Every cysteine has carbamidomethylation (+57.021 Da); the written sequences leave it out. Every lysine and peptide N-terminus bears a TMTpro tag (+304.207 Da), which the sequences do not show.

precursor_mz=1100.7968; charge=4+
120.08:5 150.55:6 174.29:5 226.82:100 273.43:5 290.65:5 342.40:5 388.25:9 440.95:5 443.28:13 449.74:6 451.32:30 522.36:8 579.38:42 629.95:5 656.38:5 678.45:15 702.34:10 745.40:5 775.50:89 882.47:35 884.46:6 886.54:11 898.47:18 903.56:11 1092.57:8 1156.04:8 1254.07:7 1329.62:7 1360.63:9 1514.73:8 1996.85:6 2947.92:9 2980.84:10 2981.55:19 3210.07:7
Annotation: 120.08 (Imm-F); 388.25 (y5(2+)); 451.32 (y1); 522.36 (y2); 579.38 (y3); 678.45 (y4); 702.34 (b3); 775.50 (y5); 886.54 (y6-NH3); 898.47 (b5); 903.56 (y6); 1360.63 (b22(2+))
Proposed peptide: YSM(ox)PVPMMNIINGGEHADNNVDIQEFM(ox)IQPVGAK, probability 55%; or YSM(ox)PVPMM(ox)NIINGGEHADNNVDIQEFMIQPVGAK, probability 20%; or YSM(ox)PVPM(ox)MNIINGGEHADNNVDIQEFMIQPVGAK, probability 15%
The site of the modification is ambiguous.

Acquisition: Proteolysis was carried out with trypsin. Measurements were performed with Orbitrap Fusion Lumos as the instrument.